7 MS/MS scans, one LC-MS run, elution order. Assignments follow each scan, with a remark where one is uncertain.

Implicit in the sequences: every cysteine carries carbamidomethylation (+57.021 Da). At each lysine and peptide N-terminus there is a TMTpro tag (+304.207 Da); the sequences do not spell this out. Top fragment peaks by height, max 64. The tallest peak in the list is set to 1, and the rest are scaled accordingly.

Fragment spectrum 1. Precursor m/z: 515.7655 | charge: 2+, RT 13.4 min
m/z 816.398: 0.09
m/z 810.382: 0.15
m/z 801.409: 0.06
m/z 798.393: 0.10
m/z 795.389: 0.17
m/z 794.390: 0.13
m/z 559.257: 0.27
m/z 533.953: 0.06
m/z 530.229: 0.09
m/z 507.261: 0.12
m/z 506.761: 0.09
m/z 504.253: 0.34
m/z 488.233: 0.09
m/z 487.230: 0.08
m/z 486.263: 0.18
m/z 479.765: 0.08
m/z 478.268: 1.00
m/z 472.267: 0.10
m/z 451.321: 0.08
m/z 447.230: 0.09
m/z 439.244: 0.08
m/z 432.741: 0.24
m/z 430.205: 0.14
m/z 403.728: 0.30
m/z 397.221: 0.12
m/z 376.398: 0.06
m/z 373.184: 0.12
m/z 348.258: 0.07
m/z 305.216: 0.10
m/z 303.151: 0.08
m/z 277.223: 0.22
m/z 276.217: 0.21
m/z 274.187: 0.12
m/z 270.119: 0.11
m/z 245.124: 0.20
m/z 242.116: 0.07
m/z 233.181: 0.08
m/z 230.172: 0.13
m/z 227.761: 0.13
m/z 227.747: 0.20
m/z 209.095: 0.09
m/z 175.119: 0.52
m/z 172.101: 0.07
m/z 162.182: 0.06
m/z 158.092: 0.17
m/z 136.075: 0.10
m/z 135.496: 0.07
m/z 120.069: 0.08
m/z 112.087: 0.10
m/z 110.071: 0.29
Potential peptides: no confident match
Neutral mass: 1029.516 Da

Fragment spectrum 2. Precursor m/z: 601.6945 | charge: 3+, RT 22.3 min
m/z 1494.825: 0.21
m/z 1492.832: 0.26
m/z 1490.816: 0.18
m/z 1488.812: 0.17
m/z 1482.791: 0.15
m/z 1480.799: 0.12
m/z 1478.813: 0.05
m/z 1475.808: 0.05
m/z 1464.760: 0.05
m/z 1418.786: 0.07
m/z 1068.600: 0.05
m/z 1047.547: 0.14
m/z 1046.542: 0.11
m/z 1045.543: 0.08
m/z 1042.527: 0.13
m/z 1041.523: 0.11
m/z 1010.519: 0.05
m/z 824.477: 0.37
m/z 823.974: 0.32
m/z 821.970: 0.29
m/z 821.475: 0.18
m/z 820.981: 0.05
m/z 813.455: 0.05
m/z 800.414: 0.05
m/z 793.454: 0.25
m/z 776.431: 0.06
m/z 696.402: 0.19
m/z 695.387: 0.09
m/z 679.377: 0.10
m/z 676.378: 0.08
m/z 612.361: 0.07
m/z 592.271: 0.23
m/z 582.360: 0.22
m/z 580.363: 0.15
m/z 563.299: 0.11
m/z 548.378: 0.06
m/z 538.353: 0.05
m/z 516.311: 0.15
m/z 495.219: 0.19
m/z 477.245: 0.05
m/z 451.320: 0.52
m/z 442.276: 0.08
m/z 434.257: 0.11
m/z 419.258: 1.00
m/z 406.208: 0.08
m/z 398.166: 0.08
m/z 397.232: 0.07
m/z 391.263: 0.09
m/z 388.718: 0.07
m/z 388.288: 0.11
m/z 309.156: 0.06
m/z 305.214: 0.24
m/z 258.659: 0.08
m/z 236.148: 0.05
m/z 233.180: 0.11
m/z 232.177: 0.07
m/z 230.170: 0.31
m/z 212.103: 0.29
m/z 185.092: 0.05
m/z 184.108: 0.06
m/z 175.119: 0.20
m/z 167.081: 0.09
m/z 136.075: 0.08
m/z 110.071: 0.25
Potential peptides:
#1 EEIKDEK [85%]
Modifications: only the fixed ones | Molecular formula: C61[13C]21H138N12[15N]6O25 | Monoisotopic mass: 1802.0607 Da | Taxon: Homo sapiens | Neutral mass: 1802.062 Da | Stretches of unproven order: none
Explained peaks:
| m/z | ion |
|---|---|
| 305.214 | tag ion |
| 434.257 | b1 |
| 451.320 | y1 |
| 563.299 | b2 |
| 580.363 | y2 |
| 612.361 | b5 2+ |
| 676.378 | b3 |
| 695.387 | y3 |

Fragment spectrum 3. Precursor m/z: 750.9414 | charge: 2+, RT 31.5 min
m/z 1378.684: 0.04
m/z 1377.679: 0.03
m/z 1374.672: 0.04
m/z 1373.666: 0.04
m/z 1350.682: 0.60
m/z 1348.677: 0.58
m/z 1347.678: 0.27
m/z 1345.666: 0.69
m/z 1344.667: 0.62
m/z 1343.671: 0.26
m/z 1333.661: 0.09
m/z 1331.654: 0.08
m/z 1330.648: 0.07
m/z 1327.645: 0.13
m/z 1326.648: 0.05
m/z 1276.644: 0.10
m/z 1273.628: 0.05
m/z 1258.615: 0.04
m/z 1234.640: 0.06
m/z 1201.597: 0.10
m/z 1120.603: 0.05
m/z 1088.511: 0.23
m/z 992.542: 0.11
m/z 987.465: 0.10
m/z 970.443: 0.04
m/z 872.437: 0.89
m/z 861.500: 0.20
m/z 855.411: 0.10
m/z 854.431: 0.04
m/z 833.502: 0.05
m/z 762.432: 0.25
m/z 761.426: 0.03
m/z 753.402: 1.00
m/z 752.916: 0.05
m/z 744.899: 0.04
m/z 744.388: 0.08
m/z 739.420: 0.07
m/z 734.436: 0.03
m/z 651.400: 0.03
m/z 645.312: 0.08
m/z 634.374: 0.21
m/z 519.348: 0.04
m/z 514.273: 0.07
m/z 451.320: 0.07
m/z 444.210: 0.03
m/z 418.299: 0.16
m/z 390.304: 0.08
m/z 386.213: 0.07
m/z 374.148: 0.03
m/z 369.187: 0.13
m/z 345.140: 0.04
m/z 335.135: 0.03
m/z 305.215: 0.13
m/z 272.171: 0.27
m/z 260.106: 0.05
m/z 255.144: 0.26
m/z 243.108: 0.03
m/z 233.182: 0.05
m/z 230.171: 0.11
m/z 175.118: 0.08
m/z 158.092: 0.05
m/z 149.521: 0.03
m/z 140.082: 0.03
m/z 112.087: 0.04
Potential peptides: unidentified
Neutral mass: 1499.868 Da

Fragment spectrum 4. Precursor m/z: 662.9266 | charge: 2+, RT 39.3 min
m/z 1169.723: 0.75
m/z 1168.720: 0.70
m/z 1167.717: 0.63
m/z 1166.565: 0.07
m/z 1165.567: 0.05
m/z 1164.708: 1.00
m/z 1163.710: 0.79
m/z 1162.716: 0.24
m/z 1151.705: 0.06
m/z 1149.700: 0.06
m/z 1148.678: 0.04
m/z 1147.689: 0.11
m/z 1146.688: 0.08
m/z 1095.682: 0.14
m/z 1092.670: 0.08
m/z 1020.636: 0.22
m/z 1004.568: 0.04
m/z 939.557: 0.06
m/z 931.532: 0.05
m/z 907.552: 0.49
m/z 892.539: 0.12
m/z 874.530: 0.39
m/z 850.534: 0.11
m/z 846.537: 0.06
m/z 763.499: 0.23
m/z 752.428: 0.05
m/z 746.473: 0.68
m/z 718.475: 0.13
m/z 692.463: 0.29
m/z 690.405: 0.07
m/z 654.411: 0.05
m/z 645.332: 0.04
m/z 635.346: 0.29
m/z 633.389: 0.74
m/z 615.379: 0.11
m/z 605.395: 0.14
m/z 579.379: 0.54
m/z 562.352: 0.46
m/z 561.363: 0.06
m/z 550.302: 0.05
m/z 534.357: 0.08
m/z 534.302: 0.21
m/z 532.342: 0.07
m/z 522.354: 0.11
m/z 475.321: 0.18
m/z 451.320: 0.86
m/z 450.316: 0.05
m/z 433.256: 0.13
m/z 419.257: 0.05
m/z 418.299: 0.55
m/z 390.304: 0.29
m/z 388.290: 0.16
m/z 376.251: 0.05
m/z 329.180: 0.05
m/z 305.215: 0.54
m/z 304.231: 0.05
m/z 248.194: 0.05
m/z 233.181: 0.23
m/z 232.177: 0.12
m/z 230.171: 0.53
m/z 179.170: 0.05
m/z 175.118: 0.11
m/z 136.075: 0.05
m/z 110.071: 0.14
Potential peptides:
#1 LGSAIQK [90%]
Modifications: only the fixed ones | Molecular formula: C47[13C]14H107N11[15N]4O16 | Monoisotopic mass: 1323.8371 Da | Taxon: Homo sapiens | Neutral mass: 1323.839 Da | Stretches of unproven order: none
Explained peaks:
| m/z | ion |
|---|---|
| 305.215 | tag ion |
| 329.180 | int(GSAI) |
| 390.304 | a1 |
| 418.299 | b1 |
| 451.320 | y1 |
| 475.321 | b2 |
| 534.357 | a3 |
| 562.352 | b3 |
| 579.379 | y2 |
| 605.395 | a4 |
| 615.379 | b4-H2O |
| 633.389 | b4 |
| 654.411 | prec-NH3 2+ |
| 692.463 | y3 |
| 718.475 | a5 |
| 746.473 | b5 |
| 763.499 | y4 |
| 846.537 | a6 |
| 850.534 | y5 |
| 874.530 | b6 |
| 907.552 | y6 |

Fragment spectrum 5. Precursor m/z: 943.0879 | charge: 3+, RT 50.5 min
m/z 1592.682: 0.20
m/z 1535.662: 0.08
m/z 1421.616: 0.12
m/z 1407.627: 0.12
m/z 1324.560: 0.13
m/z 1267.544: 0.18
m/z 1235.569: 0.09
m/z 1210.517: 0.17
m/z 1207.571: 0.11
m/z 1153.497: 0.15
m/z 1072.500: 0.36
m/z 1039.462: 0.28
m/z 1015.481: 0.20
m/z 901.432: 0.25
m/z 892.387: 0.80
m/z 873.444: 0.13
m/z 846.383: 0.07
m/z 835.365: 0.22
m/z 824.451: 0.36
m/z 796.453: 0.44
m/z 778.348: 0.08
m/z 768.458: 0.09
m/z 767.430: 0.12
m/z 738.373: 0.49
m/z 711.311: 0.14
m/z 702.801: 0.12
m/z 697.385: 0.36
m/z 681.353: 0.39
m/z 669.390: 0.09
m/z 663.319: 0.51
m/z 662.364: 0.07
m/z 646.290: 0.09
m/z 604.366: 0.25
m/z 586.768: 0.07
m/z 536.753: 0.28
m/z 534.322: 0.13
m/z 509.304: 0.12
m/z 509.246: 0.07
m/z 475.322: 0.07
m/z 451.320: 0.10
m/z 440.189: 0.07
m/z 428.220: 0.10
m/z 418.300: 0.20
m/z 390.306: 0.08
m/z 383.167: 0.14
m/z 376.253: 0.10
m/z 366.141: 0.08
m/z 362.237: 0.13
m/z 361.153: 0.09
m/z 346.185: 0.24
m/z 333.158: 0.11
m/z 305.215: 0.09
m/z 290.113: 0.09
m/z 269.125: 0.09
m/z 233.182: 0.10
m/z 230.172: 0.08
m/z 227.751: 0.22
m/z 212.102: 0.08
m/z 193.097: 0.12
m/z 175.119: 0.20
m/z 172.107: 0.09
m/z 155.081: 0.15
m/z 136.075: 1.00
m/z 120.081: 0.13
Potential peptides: unknown
Neutral mass: 2826.242 Da

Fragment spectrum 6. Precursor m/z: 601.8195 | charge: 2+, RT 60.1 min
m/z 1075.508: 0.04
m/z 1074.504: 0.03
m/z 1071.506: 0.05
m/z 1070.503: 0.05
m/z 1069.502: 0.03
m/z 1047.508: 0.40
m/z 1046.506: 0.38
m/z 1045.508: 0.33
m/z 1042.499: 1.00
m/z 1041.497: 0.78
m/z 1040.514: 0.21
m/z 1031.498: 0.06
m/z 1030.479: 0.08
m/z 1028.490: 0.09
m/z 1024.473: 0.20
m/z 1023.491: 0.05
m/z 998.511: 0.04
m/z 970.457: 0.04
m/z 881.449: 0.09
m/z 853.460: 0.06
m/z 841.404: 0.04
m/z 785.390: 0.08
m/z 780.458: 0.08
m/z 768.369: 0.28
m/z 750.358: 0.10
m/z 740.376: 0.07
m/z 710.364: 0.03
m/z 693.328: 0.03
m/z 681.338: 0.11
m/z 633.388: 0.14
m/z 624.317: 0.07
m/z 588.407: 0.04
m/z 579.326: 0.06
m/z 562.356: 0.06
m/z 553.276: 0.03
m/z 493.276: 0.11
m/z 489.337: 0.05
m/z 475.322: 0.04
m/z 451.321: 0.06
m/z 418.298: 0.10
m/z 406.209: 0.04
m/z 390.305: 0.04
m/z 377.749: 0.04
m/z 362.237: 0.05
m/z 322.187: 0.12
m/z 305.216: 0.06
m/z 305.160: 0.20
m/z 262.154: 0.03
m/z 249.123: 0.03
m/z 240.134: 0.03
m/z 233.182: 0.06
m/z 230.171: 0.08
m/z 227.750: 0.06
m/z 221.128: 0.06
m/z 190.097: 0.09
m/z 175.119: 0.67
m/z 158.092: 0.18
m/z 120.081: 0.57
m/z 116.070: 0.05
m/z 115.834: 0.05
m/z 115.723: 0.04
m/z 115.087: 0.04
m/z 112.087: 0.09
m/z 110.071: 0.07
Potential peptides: unknown
Neutral mass: 1201.624 Da

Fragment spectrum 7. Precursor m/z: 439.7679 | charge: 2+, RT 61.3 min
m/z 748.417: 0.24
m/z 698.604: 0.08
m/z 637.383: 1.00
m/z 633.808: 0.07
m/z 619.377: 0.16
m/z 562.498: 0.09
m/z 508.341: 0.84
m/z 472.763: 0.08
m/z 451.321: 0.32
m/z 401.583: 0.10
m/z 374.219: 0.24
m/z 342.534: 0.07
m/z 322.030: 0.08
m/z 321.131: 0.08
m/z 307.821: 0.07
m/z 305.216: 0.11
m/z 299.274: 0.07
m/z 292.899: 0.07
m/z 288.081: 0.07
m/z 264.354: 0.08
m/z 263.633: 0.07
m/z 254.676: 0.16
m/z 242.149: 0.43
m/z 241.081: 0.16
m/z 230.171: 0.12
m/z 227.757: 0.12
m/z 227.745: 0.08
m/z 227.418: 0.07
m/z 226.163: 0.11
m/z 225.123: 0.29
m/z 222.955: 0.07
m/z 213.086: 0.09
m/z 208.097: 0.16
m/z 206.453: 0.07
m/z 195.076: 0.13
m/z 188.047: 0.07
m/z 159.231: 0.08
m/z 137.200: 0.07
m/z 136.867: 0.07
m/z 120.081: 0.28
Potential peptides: no peptide assigned
Neutral mass: 877.521 Da

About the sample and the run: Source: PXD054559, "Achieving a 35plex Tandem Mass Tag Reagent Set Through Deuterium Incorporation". Taxonomy: Homo sapiens. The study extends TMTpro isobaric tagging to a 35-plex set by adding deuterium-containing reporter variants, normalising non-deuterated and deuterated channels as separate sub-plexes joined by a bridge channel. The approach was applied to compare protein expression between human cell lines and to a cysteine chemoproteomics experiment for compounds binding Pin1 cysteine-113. Sample details: material: cells. The peptides result from digestion with trypsin. Tandem mass spectra were obtained by HCD.